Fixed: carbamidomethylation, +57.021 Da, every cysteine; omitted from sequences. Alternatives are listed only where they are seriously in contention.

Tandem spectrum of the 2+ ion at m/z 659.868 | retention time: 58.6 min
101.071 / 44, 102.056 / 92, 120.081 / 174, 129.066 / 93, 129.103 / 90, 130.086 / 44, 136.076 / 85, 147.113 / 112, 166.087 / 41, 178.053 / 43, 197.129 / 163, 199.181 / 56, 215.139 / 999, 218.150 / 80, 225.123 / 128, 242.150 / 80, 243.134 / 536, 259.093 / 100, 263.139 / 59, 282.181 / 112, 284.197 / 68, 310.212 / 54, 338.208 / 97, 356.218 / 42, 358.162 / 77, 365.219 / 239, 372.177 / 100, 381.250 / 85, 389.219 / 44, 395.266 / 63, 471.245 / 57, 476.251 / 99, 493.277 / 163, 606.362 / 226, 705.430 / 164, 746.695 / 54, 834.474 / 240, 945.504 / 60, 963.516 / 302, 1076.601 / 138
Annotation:
a2: 215.14
b2: 243.13
y8: 963.52
y7: 834.47
y3: 365.22
y5: 606.36
immonium F: 120.08
y6: 705.43
y4: 493.28
y9: 1076.60
b2-H2O: 225.12
y1: 147.11
int IEE: 372.18
int EE: 259.09
y4-NH3: 476.25
b3-H2O: 338.21
a1: 102.06
y1-H2O: 129.10
y2: 218.15
int LQ: 242.15
int EEV: 358.16
y8-H2O: 945.50
int IEEV: 471.25
immonium Q: 101.07
int LQF: 389.22
y1-NH3: 130.09
b3: 356.22
Proposed peptide: EIIEEVLQFAK (99%)
Modifications: none | Calculated monoisotopic mass: 1317.7180 Da | Share of listed intensity explained: 82% | Cleavages seen: 9 of 10 | Order not fixed by the main ion series: E1-I2

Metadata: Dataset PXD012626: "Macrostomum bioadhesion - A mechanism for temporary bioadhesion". organism=Macrostomum lignano. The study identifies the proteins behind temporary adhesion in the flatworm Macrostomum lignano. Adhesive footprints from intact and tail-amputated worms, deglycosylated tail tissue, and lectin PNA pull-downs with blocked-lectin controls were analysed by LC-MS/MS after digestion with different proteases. Experimental condition: strain: DV1; material: tail tissue; extract: deglycosylated. The protease used was trypsin. Acquisition details: instrument Q Exactive, fragmentation HCD.